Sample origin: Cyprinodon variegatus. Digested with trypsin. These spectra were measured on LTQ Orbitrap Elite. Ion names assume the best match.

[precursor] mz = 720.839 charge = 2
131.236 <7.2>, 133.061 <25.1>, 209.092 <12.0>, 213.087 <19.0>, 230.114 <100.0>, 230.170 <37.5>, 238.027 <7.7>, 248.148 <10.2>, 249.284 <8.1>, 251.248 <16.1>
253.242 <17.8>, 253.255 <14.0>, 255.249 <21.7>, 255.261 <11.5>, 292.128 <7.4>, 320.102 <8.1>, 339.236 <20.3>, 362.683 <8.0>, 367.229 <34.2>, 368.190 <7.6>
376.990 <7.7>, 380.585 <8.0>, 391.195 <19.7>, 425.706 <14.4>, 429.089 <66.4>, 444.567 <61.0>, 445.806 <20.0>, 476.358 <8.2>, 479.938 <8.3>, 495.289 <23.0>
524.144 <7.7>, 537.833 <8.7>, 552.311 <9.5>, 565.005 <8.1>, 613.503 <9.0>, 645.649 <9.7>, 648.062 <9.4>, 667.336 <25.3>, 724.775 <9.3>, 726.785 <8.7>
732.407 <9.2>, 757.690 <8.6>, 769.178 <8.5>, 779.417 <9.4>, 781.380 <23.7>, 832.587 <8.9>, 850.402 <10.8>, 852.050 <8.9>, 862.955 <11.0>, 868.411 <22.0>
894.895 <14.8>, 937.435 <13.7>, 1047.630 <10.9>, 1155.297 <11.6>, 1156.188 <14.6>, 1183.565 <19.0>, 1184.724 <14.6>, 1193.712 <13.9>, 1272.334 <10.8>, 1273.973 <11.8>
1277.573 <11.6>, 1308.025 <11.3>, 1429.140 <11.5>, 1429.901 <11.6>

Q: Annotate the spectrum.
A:
y1: 133.061
y2: 230.114
b1: 367.229
b2: 495.289
b3: 552.311
b4: 667.336
b6: 781.380
b6^2+: 391.195
b7: 868.411
y2-NH3: 213.087
b7-H2O: 850.402
b7-H2O^2+: 425.706
b8-H2O: 937.435
a1: 339.236
whole tag: 230.170

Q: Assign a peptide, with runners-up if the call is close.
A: {"(+229.16)-HQGDGGSSQQPN": 0.99}

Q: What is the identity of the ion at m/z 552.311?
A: m/z 552.311 is b3: the first 3 residues (HQG), charge 1+.

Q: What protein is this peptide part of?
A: Spermatogenesis associated serine rich 2 (A0A3Q2CS62), residues 449 to 460.